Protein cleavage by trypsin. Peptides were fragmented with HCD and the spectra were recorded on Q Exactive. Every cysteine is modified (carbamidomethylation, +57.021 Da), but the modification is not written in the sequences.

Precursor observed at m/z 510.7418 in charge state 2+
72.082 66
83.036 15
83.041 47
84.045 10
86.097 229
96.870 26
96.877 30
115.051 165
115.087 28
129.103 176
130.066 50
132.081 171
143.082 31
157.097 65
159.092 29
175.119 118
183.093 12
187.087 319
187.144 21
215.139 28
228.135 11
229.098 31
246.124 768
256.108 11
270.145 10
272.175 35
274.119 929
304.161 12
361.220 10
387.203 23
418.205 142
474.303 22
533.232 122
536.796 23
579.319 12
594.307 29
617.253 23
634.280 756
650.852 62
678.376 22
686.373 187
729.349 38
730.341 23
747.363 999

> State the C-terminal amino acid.
Arginine, i.e. R.

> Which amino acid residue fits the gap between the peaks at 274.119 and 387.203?
The observed gap, 113.084, agrees with the residue mass of leucine or isoleucine (L/I), 113.084.

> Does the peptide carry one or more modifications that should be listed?
No, nothing to report.

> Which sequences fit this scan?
{"SWITDNER": "99%"}

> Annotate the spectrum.
imm(E-H2O) = 84.045, imm(L/I) = 86.097, imm(W) = 159.092, y1 = 175.119, internal IT-CO = 187.144, internal IT = 215.139, a2 = 246.124, b2-H2O = 256.108, b2 = 274.119, y2 = 304.161, b3 = 387.203, y3 = 418.205, y4 = 533.232, y5-NH3 = 617.253, y5 = 634.280, y6-H2O = 729.349, y6-NH3 = 730.341, y6 = 747.363

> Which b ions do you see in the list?
b2 and b3.

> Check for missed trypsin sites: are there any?
Zero missed sites.

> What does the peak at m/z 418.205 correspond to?
The ion at m/z 418.205 is y3, corresponding to the last 3 residues (NER), charge 1+.